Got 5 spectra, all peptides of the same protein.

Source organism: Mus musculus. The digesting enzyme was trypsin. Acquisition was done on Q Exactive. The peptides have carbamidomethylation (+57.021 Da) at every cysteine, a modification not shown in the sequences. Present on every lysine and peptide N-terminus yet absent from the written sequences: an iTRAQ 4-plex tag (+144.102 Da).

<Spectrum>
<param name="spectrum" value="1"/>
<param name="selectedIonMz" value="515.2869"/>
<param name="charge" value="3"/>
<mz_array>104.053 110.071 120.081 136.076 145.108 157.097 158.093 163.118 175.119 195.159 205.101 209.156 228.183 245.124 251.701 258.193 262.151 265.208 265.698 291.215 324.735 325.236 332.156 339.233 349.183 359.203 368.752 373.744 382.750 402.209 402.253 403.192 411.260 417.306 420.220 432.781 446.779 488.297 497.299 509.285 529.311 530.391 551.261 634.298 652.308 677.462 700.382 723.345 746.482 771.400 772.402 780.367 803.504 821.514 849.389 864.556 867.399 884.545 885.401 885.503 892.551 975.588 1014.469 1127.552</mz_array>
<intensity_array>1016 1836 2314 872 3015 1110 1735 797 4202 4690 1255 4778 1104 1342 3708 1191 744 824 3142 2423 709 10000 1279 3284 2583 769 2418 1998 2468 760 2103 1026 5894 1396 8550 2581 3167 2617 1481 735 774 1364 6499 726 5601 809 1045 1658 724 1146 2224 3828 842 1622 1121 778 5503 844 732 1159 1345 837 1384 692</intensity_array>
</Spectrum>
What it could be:
* KLFSGATMASSR	very high
Explained peaks: M immonium = 104.053, F immonium = 120.081, tag ion = 145.108, y_1-NH3 = 158.093, y_1 = 175.119, b_1^2+ = 209.156, y_2-NH3 = 245.124, y_2 = 262.151, b_2^2+ = 265.698, y_3-NH3 = 332.156, b_3^2+ = 339.233, y_3 = 349.183, b_4-H2O^2+ = 373.744, b_4^2+ = 382.750, y_4-H2O = 402.209, b_5-H2O^2+ = 402.253, y_4-NH3 = 403.192, b_5^2+ = 411.260, b_1 = 417.306, y_4 = 420.220, b_6^2+ = 446.779, b_7-H2O^2+ = 488.297, b_7^2+ = 497.299, prec-H2O^3+ = 509.285, b_2 = 530.391, y_5 = 551.261, y_6-H2O = 634.298, y_6 = 652.308, b_3 = 677.462, y_7 = 723.345, b_4-H2O = 746.482, y_8 = 780.367, b_5-H2O = 803.504, b_5 = 821.514, y_9-H2O = 849.389, a_6 = 864.556, y_9 = 867.399, b_6 = 892.551, b_7-H2O = 975.588, y_10 = 1014.469, y_11 = 1127.552

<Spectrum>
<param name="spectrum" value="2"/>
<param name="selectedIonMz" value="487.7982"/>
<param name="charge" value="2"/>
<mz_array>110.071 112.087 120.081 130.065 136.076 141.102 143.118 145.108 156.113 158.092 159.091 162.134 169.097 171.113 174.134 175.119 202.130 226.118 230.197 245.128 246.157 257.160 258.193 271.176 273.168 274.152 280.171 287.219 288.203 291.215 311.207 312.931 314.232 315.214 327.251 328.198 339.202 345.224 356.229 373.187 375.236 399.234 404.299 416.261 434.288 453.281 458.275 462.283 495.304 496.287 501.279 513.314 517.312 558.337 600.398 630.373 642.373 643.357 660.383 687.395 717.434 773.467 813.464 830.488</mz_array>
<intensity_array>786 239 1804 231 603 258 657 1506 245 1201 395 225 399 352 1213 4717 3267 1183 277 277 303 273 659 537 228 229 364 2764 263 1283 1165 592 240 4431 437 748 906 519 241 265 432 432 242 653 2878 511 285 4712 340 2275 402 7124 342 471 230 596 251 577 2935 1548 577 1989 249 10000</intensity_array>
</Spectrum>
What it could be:
* GLFPAGIR	very high
Explained peaks: R-NH3 immonium = 112.087, F immonium = 120.081, PA-CO internal = 141.102, GI-CO internal = 143.118, tag ion = 145.108, y_1-NH3 = 158.092, PA internal = 169.097, GI internal = 171.113, a_1 = 174.134, y_1 = 175.119, b_1 = 202.130, PAG internal = 226.118, FP internal = 245.128, y_5^2+ = 257.160, y_2-NH3 = 271.176, a_2 = 287.219, y_2 = 288.203, b_2 = 315.214, y_3-NH3 = 328.198, PAGI internal = 339.202, y_3 = 345.224, FPAG internal = 373.187, y_4-NH3 = 399.234, y_4 = 416.261, a_3 = 434.288, b_3 = 462.283, y_5-NH3 = 496.287, y_5 = 513.314, b_5 = 630.373, y_6-NH3 = 643.357, y_6 = 660.383, b_6 = 687.395, y_7 = 773.467

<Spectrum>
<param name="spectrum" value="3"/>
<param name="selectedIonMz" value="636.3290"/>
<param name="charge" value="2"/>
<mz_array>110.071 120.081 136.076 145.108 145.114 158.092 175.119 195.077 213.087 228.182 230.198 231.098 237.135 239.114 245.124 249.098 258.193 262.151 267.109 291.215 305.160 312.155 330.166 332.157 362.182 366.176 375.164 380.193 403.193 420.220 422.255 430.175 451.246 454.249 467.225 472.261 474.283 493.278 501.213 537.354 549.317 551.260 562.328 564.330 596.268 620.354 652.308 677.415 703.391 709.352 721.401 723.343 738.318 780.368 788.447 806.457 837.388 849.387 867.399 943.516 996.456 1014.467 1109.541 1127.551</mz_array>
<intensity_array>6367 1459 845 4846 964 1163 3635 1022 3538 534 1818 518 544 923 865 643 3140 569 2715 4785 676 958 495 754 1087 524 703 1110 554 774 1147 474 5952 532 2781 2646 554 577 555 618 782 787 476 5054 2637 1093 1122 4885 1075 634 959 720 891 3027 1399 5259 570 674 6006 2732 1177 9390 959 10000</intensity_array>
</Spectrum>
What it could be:
* LFSGATMASSR	very high
Explained peaks: F immonium = 120.081, tag ion = 145.108, y_1-NH3 = 158.092, y_1 = 175.119, a_1 = 230.198, y_2-NH3 = 245.124, b_1 = 258.193, y_2 = 262.151, y_3-NH3 = 332.157, y_4-NH3 = 403.193, y_4 = 420.220, b_3-H2O = 474.283, b_4 = 549.317, y_5 = 551.260, b_5 = 620.354, y_6 = 652.308, b_6-H2O = 703.391, b_6 = 721.401, y_7 = 723.343, y_8 = 780.368, y_9-H2O = 849.387, y_9 = 867.399, y_10-H2O = 996.456, y_10 = 1014.467

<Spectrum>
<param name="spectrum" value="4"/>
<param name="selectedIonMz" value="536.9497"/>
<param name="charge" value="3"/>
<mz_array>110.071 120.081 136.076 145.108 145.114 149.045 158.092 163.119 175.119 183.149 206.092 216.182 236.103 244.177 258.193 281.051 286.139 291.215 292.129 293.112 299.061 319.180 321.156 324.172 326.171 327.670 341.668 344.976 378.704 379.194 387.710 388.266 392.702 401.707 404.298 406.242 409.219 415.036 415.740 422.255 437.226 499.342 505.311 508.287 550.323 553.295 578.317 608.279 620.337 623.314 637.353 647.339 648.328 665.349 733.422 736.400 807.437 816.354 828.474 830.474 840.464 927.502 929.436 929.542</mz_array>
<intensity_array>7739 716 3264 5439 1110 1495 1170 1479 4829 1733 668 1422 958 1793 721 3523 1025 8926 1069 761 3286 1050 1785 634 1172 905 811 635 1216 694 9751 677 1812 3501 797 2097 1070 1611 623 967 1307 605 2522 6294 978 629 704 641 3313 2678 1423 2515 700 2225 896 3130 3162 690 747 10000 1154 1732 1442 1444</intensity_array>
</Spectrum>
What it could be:
* RNYSHALDGLYR	very high
Explained peaks: H immonium = 110.071, Y immonium = 136.076, tag ion = 145.108, y_1-NH3 = 158.092, y_1 = 175.119, LDG internal = 286.139, y_2-NH3 = 321.156, b_4-H2O^2+ = 324.172, b_5-H2O^2+ = 392.702, b_5^2+ = 401.707, SHAL internal = 409.219, b_6^2+ = 437.226, y_4 = 508.287, a_3 = 550.323, b_3 = 578.317, y_5 = 623.314, a_4 = 637.353, b_4-H2O = 647.339, b_4-NH3 = 648.328, b_4 = 665.349, y_6 = 736.400, y_7 = 807.437

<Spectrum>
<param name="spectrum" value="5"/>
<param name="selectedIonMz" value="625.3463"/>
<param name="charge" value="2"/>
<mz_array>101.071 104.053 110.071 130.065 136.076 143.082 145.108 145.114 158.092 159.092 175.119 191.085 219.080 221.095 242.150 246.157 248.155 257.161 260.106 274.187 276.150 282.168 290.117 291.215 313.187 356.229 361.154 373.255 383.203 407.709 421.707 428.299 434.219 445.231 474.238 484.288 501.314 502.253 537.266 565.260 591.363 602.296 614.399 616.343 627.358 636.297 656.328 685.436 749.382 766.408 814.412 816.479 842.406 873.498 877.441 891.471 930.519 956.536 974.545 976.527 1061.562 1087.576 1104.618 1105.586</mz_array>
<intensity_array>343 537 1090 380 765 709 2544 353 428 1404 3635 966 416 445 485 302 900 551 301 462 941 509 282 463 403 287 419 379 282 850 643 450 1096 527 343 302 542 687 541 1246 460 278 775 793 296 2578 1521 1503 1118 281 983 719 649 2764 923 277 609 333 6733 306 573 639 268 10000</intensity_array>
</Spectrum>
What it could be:
* MTGMALQVVR	very high
Explained peaks: Q immonium = 101.071, M immonium = 104.053, tag ion = 145.108, y_1-NH3 = 158.092, y_1 = 175.119, LQ internal = 242.150, a_1 = 248.155, y_2-NH3 = 257.161, GMA internal = 260.106, y_2 = 274.187, b_1 = 276.150, TGM internal = 290.117, ALQ internal = 313.187, y_3-NH3 = 356.229, TGMA internal = 361.154, y_3 = 373.255, b_3 = 434.219, y_4-NH3 = 484.288, y_4 = 501.314, a_4 = 537.266, b_4 = 565.260, y_5 = 614.399, prec-H2O^2+ = 616.343, b_5 = 636.297, y_6 = 685.436, b_6 = 749.382, y_7 = 816.479, y_8 = 873.498, b_7 = 877.441, y_9-H2O = 956.536, y_9 = 974.545

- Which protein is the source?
  Mitochondrial dicarboxylate carrier (Slc25a10, Q9QZD8).

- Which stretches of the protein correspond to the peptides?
  MTGMALQVVR (43-52), RNYSHALDGLYR (138-149), KLFSGATMASSR (158-169), LFSGATMASSR (159-169), GLFPAGIR (254-261).

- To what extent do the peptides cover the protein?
  15%, that is 42 of 287 residues.